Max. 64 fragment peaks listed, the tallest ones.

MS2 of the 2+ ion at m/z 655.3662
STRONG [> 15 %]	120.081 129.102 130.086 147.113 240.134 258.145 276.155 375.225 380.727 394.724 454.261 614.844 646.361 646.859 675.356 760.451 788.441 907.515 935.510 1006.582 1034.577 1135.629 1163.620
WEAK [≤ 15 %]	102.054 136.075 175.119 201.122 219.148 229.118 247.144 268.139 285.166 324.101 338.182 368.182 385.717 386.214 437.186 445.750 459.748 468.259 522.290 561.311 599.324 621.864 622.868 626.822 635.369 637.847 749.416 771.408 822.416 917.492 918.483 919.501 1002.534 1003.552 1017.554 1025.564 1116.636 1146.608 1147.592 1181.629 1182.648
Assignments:
102.054: Imm-E
120.081: Imm-F
129.102: y1-H2O
130.086: y1-NH3
136.075: Imm-Y
147.113: y1
201.122: internal VE-CO
219.148: internal FV-CO
229.118: internal VE
247.144: internal FV
258.145: y2-H2O
268.139: b2-NH3
276.155: y2
285.166: b2
338.182: b5²⁺
375.225: y3
385.717: b6-H2O²⁺
386.214: b6-NH3²⁺
394.724: b6²⁺
459.748: b7-NH3²⁺
468.259: b7²⁺
522.290: y4
561.311: b4
635.369: y5
646.361: p-H2O²⁺
646.859: p-NH3²⁺
675.356: b5
749.416: y6
760.451: a6
771.408: b6-NH3
788.441: b6
907.515: a7
917.492: b7-H2O
918.483: b7-NH3
935.510: b7
1006.582: a8
1017.554: b8-NH3
1025.564: y8
1034.577: b8
1135.629: a9
1163.620: b9
Call: QRYINLFVEK, probability 99%
Modified residues: none | Chemical formula: C61H96N16O16 | Monoisotopic mass: 1308.7190 Da | Mass error: -0.9 ppm | Share of listed intensity explained: 82% | Measured neutral mass: 1308.718 Da

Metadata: Conditions of this sample: run type: standard. Peptide fragmentation: HCD. Origin: chemical peptide synthesis.